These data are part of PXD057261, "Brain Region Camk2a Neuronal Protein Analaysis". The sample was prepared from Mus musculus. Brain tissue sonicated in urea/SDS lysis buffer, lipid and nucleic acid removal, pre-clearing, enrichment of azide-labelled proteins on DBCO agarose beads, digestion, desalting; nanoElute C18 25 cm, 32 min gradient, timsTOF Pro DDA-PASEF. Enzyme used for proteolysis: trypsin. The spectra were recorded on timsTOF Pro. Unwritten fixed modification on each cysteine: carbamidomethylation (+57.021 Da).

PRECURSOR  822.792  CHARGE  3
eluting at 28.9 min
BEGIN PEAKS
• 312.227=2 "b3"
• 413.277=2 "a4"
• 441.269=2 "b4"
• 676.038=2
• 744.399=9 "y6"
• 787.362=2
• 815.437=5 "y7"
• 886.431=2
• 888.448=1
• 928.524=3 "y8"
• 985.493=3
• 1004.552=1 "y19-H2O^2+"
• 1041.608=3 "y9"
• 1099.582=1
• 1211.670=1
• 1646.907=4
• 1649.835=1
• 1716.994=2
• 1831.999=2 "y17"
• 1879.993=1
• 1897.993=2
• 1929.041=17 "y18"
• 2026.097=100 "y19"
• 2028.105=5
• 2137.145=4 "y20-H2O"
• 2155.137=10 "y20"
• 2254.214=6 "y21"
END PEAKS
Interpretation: IVVEPPDAASFTVVLLAPSRQEK
Reliability: 0.90
Modified residues: none | Molecular formula: C112H184N28O34 | Explained intensity: 87% | Protein: Ras-specific guanine nucleotide-releasing factor 2 (Rasgrf2, P70392) | Residues: 554-576 | Organism: Mus musculus | Precursor neutral mass: 2465.354 Da | Residues the ladder does not order: I1-V2, D7-V14, P18-K23